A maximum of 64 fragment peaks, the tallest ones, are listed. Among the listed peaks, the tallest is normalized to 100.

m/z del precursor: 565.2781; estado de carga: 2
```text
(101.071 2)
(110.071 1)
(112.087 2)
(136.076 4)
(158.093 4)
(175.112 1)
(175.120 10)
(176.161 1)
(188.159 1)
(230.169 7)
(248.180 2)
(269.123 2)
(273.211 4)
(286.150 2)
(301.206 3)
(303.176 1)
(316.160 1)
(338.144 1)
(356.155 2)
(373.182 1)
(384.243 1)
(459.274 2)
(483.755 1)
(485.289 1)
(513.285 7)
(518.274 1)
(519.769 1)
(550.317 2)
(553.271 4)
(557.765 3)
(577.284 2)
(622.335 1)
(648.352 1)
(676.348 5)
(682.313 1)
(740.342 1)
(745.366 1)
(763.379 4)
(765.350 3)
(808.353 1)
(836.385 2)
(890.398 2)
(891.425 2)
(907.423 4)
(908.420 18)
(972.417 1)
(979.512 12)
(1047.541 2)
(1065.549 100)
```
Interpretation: [+229.1629]-AM[+15.9949]EYSQR (99%)
Formula: C44[13C]4H77N12[15N]O16S; Calculated mass: 1128.5436 Da; Precursor error: -1.8 ppm; Bond coverage: 6 of 6; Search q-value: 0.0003; From protein: Signal transducer and activator of transcription (NEMVEDRAFT_v1g241935, A7S084); Position in protein: 427-433; Measured neutral mass: 1128.542 Da; Order not fixed by the main ion series: none
Assignments: {"immonium Q": 101.071, "immonium R-NH3": 112.087, "immonium Y": 136.076, "y_1-NH3+": 158.093, "y_1+": 175.120, "cleaved tag": 230.169, "a_1+": 273.211, "y_2-NH3+": 286.150, "b_1+": 301.206, "y_2+": 303.176, "y_3-NH3+": 373.182, "b_2-CH4SO+": 384.243, "b_3-CH4SO+": 513.285, "y_4+": 553.271, "b_3+": 577.284, "b_4-CH4SO+": 676.348, "y_5+": 682.313, "b_4+": 740.342, "b_5-CH4SO+": 763.379, "y_6-CH4SO+": 765.350}

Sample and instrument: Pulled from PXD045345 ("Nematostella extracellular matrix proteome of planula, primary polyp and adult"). The origin of the sample is Nematostella vectensis. The sample: material: decellularized mesoglea (extracellular matrix). enzyme=trypsin. What were the spectra measured on? Q Exactive.